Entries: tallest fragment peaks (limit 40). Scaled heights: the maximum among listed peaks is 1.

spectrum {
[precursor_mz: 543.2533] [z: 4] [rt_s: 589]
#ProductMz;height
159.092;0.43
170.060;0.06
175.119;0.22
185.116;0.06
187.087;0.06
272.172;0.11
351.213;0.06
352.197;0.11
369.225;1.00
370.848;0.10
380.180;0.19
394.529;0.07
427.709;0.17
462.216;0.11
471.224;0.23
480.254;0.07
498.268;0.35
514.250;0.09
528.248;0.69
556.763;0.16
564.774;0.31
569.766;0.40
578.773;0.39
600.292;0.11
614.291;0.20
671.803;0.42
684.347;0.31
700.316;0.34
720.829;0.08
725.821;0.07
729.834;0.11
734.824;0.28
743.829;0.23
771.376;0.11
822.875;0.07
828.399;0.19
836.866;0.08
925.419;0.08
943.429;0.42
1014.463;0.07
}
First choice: RRPEGEESNTADGSWEPPR (99%)
Modifications: none | Bond coverage: 12 of 18 | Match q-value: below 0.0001 | Neutral mass: 2168.984 Da | Stretches of unproven order: R1-E7
Fragment annotation: 175.12 -> y1, 272.17 -> y2, 369.23 -> y3, 185.12 -> y3²⁺, 498.27 -> y4, 684.35 -> y5, 771.38 -> y6, 828.40 -> y7, 943.43 -> y8, 1014.46 -> y9, 427.71 -> b7²⁺, 471.22 -> b8²⁺, 528.25 -> b9²⁺, 578.77 -> b10²⁺, 614.29 -> b11²⁺, 671.80 -> b12²⁺, 700.32 -> b13²⁺, 743.83 -> b14²⁺, 836.87 -> b15²⁺, 351.21 -> y3-H2O, 352.20 -> y3-NH3, 480.25 -> y4-H2O, 925.42 -> y8-H2O, 462.22 -> b8-H2O²⁺, 569.77 -> b10-H2O²⁺, 734.82 -> b14-H2O²⁺, 159.09 -> imm W

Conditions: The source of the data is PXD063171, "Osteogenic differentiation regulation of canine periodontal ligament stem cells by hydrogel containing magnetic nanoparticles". Biological source: Canis lupus lupus. The study tests whether an injectable silk fibroin hydrogel containing magnetic nanohydroxyapatite and/or osteogenic growth peptide promotes osteogenic differentiation of canine periodontal ligament stem cells. Proteomics of cells cultured with the different hydrogel formulations was used to identify the signalling pathways involved. Digestion of the proteins employed trypsin. Instrument of acquisition: Q Exactive.